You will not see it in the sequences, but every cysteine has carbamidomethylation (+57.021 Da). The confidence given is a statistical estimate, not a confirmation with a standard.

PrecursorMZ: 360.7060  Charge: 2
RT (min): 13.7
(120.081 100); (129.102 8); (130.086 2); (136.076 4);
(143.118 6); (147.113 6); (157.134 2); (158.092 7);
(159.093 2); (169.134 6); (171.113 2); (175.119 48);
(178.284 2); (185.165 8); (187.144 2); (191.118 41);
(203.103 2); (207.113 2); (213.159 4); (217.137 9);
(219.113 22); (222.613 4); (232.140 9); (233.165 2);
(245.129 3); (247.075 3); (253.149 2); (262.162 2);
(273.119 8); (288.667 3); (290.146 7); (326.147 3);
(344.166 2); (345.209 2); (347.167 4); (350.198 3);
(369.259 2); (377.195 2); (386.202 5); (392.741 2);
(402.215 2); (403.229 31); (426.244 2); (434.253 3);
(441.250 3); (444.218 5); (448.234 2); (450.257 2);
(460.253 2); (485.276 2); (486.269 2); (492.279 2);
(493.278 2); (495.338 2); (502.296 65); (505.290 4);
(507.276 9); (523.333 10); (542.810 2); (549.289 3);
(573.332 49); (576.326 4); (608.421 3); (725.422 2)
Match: AFAGQVK
Assignment confidence: about even
Ion assignments:
120.081: F immonium
502.296: y5
191.118: a2
219.113: b2
129.102: y1-H2O
290.146: b3
147.113: y1
347.167: b4
130.086: y1-NH3
485.276: y5-NH3

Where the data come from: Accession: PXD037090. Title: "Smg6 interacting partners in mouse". Taxon: Mus musculus. The sample: material: chromatoid body from testis; genotype: Smg6 germ-cell conditional knockout (Ngn3-Cre); extract: DDX4 immunoprecipitation (chromatoid body isolation). The protein sample was treated with trypsin for digestion. MS instrument: LTQ Orbitrap Elite | fragmentation: HCD.